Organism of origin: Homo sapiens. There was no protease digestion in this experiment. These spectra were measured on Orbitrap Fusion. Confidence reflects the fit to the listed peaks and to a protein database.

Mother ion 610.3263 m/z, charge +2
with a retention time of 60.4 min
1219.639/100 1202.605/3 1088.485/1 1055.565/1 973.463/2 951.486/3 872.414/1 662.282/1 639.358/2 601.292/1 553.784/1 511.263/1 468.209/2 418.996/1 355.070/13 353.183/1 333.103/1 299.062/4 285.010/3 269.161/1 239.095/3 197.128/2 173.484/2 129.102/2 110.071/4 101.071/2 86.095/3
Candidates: {"[Gln->pyro-Glu]-QLQDLKNQHL": 0.90}
Modifications: cyclisation to pyroglutamate on the N-terminus
Calculated mass: 1218.6357 Da
Precursor mass error: +1.9 ppm
Share of listed intensity explained: 75%
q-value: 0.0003
Species: Homo sapiens
Order not shown by the fragments: Q1-Q3, N7-Q8, H9-L10
Peak assignments: parent = 1219.64, imm H = 110.07, b8 = 951.49, imm L/I = 86.10, b4 = 468.21, y5 = 639.36, a2 = 197.13, imm Q = 101.07, y2 = 269.16, y4 = 511.26, b3 = 353.18